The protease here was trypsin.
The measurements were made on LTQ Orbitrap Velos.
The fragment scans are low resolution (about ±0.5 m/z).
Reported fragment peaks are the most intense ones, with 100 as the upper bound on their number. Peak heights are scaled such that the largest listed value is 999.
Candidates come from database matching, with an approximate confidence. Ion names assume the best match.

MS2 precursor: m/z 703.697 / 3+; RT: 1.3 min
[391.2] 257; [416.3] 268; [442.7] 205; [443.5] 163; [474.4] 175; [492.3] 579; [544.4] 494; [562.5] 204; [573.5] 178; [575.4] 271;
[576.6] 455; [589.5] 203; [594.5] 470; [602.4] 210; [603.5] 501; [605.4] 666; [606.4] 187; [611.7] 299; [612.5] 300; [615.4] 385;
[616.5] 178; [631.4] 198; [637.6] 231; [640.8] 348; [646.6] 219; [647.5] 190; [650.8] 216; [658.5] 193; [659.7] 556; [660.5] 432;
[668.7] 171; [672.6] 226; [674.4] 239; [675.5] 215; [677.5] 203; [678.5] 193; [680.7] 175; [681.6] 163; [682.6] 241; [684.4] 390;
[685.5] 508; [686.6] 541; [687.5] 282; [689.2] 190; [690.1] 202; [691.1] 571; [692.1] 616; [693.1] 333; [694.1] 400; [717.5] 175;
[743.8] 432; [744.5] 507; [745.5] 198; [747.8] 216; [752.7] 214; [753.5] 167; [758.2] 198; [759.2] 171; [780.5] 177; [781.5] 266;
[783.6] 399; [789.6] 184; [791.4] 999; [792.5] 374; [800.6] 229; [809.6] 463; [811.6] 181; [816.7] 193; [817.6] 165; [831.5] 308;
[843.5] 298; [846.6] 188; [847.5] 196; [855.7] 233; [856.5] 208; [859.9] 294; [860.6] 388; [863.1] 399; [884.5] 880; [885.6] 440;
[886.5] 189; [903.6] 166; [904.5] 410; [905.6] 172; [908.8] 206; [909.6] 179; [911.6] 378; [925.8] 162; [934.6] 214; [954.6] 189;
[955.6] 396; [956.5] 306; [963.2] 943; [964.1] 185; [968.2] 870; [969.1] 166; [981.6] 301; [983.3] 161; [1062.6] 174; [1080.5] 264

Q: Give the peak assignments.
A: [(391.2, "y3"), (492.3, "y4"), (603.5, "b11²⁺"), (605.4, "y5"), (606.4, "y5 iso1"), (717.5, "y13²⁺"), (781.5, "y14²⁺"), (791.4, "y7"), (792.5, "y7 iso1"), (809.6, "b15²⁺"), (863.1, "y15²⁺"), (904.5, "y8"), (905.6, "y8 iso1"), (963.2, "y17²⁺"), (1062.6, "y10")]

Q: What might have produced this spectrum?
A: IASIYQHYASAISVLTDEK
Assignment confidence: 98%

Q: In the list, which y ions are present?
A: y3, y4, y5, y7, y8, y10, y13, y14, y15 and y17.

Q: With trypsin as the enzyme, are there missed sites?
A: Zero missed sites.

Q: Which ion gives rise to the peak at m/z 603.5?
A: That peak, m/z 603.5, is b11²⁺: the first 11 residues (IASIYQHYASA), charge 2+.